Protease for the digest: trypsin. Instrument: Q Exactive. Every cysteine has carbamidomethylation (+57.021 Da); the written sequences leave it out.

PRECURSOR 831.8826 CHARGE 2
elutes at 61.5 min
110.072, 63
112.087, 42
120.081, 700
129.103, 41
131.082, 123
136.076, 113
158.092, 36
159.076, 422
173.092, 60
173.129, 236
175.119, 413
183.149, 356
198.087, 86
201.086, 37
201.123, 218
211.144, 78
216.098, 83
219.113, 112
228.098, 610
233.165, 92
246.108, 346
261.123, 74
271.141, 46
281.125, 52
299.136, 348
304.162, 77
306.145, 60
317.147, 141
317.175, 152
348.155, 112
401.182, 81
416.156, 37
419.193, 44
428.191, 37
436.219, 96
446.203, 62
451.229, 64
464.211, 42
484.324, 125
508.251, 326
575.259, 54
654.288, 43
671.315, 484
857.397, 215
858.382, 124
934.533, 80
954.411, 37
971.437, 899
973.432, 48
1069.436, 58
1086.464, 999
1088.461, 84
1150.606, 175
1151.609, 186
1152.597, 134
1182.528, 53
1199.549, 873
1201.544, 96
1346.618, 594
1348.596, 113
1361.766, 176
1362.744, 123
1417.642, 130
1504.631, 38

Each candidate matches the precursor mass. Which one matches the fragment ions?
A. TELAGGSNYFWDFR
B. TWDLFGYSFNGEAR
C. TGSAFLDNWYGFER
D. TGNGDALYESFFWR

Pick C, TGSAFLDNWYGFER. Tally of matched b and y ions: 1 for A, 1 for B, 15 for C and 2 for D.

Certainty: 0.99
What each peak is: 175.119 = y1 +R, 304.162 = y2 +E, 451.229 = y3 +F, 508.251 = y4 +G, 671.315 = y5 +Y, 857.397 = y6 +W, 971.437 = y7 +N, 1086.464 = y8 +D, 1199.549 = y9 +L, 1346.618 = y10 +F, 1417.642 = y11 +A, 159.076 = b2 +TG, 246.108 = b3 +S, 317.147 = b4 +A, 464.211 = b5 +F, 158.092 = y1-NH3, 654.288 = y5-NH3, 954.411 = y7-NH3, 1069.436 = y8-NH3, 1182.528 = y9-NH3, 228.098 = b3-H2O, 299.136 = b4-H2O, 446.203 = b5-H2O, 131.082 = a2, 436.219 = a5, 198.087 = internal-GSA-H2O, 216.098 = internal-GSA, 219.113 = internal-AF, 306.145 = internal-SAF, 416.156 = internal-DNW, 112.087 = immonium R-NH3, 120.081 = immonium F, 136.076 = immonium Y